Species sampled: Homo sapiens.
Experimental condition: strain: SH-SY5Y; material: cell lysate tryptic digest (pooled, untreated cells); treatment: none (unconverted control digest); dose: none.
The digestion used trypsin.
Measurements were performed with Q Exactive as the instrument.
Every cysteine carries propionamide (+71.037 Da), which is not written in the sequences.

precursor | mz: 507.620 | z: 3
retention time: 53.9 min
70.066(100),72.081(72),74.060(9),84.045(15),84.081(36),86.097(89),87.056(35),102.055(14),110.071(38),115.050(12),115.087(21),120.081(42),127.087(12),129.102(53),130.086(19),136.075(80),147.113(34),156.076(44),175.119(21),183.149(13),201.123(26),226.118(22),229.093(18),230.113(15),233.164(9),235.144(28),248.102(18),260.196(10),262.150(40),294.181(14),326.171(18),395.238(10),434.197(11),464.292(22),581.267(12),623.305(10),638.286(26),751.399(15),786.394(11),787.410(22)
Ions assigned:
* 147.11 = y1+ +K
* 74.06 = y1++
* 260.20 = y2+ +L
* 129.10 = y1-H2O+
* 130.09 = y1-NH3+
* 84.05 = imm. E-H2O
* 84.08 = imm. K-NH3
* 86.10 = imm. L/I
* 102.06 = imm. E
* 110.07 = imm. H
* 120.08 = imm. F
* 136.08 = imm. Y
Shortlist:
1. KSYEKIHLDFLK | 60%
Observed mass: 1519.838 Da
Probably co-isolated: GGNFGFGDSR (2+, m/z 507.23): b2+ 115.05, y1+ 175.12, b3+ 229.09, y2+ 262.15, y4+ 434.20, y5+ 581.27, y6+ 638.29